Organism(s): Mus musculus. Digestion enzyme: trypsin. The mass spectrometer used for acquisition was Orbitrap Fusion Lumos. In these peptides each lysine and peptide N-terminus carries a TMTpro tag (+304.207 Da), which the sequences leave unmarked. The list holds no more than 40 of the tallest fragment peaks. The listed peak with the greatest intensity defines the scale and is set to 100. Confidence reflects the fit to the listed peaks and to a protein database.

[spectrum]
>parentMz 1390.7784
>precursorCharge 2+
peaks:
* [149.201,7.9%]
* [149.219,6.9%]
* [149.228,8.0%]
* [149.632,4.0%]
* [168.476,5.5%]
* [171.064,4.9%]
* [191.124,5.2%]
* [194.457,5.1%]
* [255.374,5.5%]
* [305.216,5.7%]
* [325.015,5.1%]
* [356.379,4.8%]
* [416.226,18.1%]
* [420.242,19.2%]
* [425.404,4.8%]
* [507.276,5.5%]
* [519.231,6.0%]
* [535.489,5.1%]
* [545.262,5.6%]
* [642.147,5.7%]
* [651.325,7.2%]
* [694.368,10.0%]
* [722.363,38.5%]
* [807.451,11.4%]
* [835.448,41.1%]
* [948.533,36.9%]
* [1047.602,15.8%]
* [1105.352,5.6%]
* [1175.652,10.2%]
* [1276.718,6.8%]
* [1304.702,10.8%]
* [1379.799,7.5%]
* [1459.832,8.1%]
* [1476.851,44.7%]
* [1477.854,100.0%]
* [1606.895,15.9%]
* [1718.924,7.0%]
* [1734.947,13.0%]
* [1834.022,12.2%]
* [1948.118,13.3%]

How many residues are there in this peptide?
21 residues.

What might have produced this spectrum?
DSSGALIVQEPPSFVTKPGSR (confidence 99%)

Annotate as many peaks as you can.
416.23 y4; 1379.80 y10; 1476.85 y11; 420.24 b1; 507.28 b2; 651.33 b4; 722.36 b5; 835.45 b6; 948.53 b7; 1047.60 b8; 1175.65 b9; 1304.70 b10; 1459.83 y11-17; 694.37 a5; 807.45 a6; 305.22 tag ion